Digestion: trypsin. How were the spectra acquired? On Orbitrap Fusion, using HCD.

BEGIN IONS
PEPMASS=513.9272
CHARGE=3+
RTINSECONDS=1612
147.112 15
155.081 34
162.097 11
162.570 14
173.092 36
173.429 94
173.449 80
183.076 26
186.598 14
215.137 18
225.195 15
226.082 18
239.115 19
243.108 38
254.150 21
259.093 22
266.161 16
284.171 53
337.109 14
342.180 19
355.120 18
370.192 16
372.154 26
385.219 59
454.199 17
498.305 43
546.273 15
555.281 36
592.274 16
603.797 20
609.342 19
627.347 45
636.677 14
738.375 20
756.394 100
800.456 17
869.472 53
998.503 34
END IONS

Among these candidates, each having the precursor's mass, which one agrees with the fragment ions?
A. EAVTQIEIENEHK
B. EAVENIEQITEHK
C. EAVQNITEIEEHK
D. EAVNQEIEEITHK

Best fit: D
Matching b and y ions: 2 for A, 3 for B, 4 for C and 8 for D.

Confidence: almost certain
Fragment ions:
* 147.11 = y1
* 284.17 = y2
* 385.22 = y3
* 498.31 = y4
* 627.35 = y5
* 756.39 = y6
* 869.47 = y7
* 998.50 = y8
* 266.16 = y2-18
* 609.34 = y5-18
* 738.38 = y6-18
* 555.28 = y9-17^2
* 183.08 = b2-18
* 173.09 = a2
* 215.14 = internal IT
* 239.12 = internal TH
* 243.11 = internal NQ
* 259.09 = internal EE
* 342.18 = internal VNQ
* 372.15 = internal NQE